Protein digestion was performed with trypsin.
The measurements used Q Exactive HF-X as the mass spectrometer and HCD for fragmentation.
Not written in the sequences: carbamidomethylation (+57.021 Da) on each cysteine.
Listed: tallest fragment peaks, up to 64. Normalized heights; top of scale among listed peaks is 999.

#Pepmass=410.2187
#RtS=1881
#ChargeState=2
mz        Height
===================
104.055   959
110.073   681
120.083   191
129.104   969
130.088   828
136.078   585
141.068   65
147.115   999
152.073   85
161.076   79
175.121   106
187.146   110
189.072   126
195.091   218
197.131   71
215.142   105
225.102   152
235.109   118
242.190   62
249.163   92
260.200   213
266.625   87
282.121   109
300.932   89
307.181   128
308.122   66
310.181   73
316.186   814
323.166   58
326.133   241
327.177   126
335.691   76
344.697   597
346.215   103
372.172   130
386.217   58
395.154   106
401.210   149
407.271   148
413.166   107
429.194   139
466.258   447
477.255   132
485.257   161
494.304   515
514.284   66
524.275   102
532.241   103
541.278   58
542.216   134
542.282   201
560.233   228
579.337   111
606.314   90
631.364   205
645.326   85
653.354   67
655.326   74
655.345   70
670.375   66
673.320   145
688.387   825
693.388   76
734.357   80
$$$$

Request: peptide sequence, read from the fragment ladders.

Precursor neutral mass is 818.423 Da (m/z 410.2187, charge state 2+).

y series (read from the C-terminus; start 19.018, water plus a proton):
y1 147.115: +128.097 = K
y2 260.200: +113.085 = L/I
y3 407.271: +147.071 = F
y4 494.304: +87.033 = S
y5 631.364: +137.060 = H
y6 688.387: +57.023 = G
End of the y ladder to MH+: 131.04 = M

b ladder as read from the N-terminus, with a proton (1.007) as the base:
b2 189.072: +188.065 = possibly G + M, or S + T
b3 326.133: +137.061 = H
b4 413.166: +87.033 = S
b5 560.233: +147.067 = F
b6 673.320: +113.087 = L/I
Remainder from the last b ion to MH+ minus water: 128.10 = K

matched_peptide = MGHSFLK; calculated_mass = 818.411 Da. The mass differences alone cannot distinguish L from I.

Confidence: secure
Assigned peaks:
m/z 104.055: immonium M
m/z 110.073: immonium H
m/z 120.083: immonium F
m/z 129.104: y1-H2O
m/z 130.088: y1-NH3
m/z 147.115: y1
m/z 161.076: a2
m/z 189.072: b2
m/z 195.091: internal-GH
m/z 225.102: internal-HS
m/z 235.109: internal-SF
m/z 242.190: y2-H2O
m/z 260.200: y2
m/z 282.121: internal-GHS
m/z 307.181: y5-H2O++
m/z 308.122: b3-H2O
m/z 316.186: y5++
m/z 326.133: b3
m/z 335.691: y6-H2O++
m/z 344.697: y6++
m/z 372.172: internal-HSF
m/z 395.154: b4-H2O
m/z 401.210: parent-H2O++
m/z 407.271: y3
m/z 413.166: b4
m/z 429.194: internal-GHSF
m/z 485.257: internal-HSFL
m/z 494.304: y4
m/z 532.241: a5
m/z 560.233: b5
m/z 631.364: y5
m/z 645.326: a6
m/z 670.375: y6-H2O
m/z 673.320: b6
m/z 688.387: y6